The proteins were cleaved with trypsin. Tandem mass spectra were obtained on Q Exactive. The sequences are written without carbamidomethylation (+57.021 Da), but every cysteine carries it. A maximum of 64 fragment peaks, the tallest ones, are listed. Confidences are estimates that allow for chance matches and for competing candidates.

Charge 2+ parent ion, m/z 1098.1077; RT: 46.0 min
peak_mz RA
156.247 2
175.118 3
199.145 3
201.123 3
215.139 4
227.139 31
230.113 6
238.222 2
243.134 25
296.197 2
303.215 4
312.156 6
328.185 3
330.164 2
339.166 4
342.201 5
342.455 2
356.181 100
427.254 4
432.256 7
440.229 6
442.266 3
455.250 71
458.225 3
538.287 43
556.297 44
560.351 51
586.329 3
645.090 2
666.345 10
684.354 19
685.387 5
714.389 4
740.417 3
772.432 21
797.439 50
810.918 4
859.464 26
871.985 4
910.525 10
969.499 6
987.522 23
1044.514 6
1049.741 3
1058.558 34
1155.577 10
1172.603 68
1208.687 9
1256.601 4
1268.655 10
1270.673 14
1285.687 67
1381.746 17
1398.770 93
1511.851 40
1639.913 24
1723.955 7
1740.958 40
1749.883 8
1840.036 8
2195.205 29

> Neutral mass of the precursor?
A neutral mass of 2194.201 Da follows from (m/z − 1.00728) × 2.

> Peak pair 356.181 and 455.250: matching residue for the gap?
A gap of 99.069 fits valine (V), residue mass 99.068.

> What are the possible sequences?
[Acetyl]-ALEVTQILLNAQSPDGTVRK
P(correct): 0.99
Competing matches: n/a

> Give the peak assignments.
356.181: b3
1398.770: y13
455.250: b4
1172.603: y11
1285.687: y12
560.351: y5
797.439: b7
556.297: b5
538.287: b5-H2O
1740.958: y16
1511.851: y14
1058.558: y10
227.139: b2
2195.205: prec
859.464: y8
243.134: int. LE
1639.913: y15
987.522: y9
772.432: y7
684.354: b6
1381.746: y13-NH3
1155.577: y11-NH3
1268.655: y12-NH3
910.525: b8
666.345: b6-H2O
1208.687: b11
1840.036: y17
312.156: int. EVT-H2O
230.113: int. TQ
342.201: int. LEV
427.254: a4
215.139: int. LE-CO
303.215: y2
328.185: a3
442.266: int. VTQI
458.225: int. EVTQ
199.145: a2
201.123: int. VT
330.164: int. EVT

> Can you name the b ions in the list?
b2, b3, b4, b5, b6, b7, b8 and b11.